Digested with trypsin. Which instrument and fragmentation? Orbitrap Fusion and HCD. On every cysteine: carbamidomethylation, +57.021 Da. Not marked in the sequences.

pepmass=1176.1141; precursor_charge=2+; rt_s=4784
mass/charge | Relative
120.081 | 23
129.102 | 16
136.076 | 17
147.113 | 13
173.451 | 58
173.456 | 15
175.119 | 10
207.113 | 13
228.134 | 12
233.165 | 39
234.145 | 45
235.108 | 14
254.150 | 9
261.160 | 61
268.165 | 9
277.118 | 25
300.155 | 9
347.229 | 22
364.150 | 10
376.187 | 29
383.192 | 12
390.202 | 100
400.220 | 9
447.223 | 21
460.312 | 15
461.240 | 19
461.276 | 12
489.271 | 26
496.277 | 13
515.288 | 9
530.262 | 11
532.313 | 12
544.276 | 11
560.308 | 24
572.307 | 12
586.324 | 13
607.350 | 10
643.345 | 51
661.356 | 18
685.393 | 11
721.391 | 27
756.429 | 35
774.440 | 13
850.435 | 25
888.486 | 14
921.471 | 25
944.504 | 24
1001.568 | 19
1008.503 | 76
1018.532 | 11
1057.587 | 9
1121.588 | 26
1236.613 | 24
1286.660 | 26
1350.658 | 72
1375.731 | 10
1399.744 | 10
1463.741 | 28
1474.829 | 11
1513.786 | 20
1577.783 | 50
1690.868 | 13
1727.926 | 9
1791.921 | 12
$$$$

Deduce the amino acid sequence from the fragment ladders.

Converting the precursor at m/z 1176.1141 (2+) to neutral mass gives 2350.214 Da.

The y-ion series, read from the C-terminus, with a start of 19.018 (water plus a proton):
y1 147.113: +128.095 = K
y2 234.145: +87.032 = S
y3 347.229: +113.084 = L/I
y4 460.312: +113.083 = L/I
y5 607.350: +147.038 = M(+15.99)
y6 721.391: +114.041 = N
y7 850.435: +129.044 = E
y8 921.471: +71.036 = A
y9 1008.503: +87.032 = S
y10 1121.588: +113.085 = L/I
y11 1236.613: +115.025 = D
y12 1350.658: +114.045 = N
y13 1463.741: +113.083 = L/I
y14 1577.783: +114.042 = N
y15 1690.868: +113.085 = L/I
y16 1791.921: +101.053 = T
From: last y ion; to: whole peptide (MH+); difference: 559.30 = residues left unassigned

The b ions, taken from the N-terminus, build up from a proton (1.007):
b2 261.160: +260.153 = maybe F + L/I; order not shown
b3 390.202: +129.042 = E
b4 489.271: +99.069 = V
b5 560.308: +71.037 = A
b6 661.356: +101.048 = T
b7 774.440: +113.084 = L/I
b8 888.486: +114.046 = N
b9 1001.568: +113.082 = L/I

These steps get as far as [260.153 Da]EVATLNLNDLSAENM[+15.9949]LLSK, leaving the gaps open. Mass does not tell L from I, so L stands for either.

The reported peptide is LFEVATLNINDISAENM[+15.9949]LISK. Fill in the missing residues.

LF weighs 260.152, for the gap of 260.153.
Calculated mass 2350.209 Da; observed 2350.214 Da.

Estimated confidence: very high
Fragment annotation:
| m/z | ion |
|---|---|
| 120.081 | Imm-F |
| 129.102 | y(1)-H2O |
| 147.113 | y(1) |
| 228.134 | int(LN) |
| 233.165 | a(2) |
| 234.145 | y(2) |
| 261.160 | b(2) |
| 277.118 | int(FE) |
| 300.155 | int(EVA) |
| 347.229 | y(3) |
| 376.187 | int(FEV) |
| 390.202 | b(3) |
| 400.220 | int(ATLN) |
| 447.223 | int(FEVA) |
| 460.312 | y(4) |
| 461.240 | int(M[+15.9949]LIS) |
| 461.276 | a(4) |
| 489.271 | b(4) |
| 532.313 | a(5) |
| 560.308 | b(5) |
| 607.350 | y(5) |
| 643.345 | b(6)-H2O |
| 661.356 | b(6) |
| 721.391 | y(6) |
| 756.429 | b(7)-H2O |
| 774.440 | b(7) |
| 850.435 | y(7) |
| 888.486 | b(8) |
| 921.471 | y(8) |
| 944.504 | y(9)-CH4SO |
| 1001.568 | b(9) |
| 1008.503 | y(9) |
| 1057.587 | y(10)-CH4SO |
| 1121.588 | y(10) |
| 1236.613 | y(11) |
| 1286.660 | y(12)-CH4SO |
| 1350.658 | y(12) |
| 1399.744 | y(13)-CH4SO |
| 1463.741 | y(13) |
| 1513.786 | y(14)-CH4SO |
| 1577.783 | y(14) |
| 1690.868 | y(15) |
| 1727.926 | y(16)-CH4SO |
| 1791.921 | y(16) |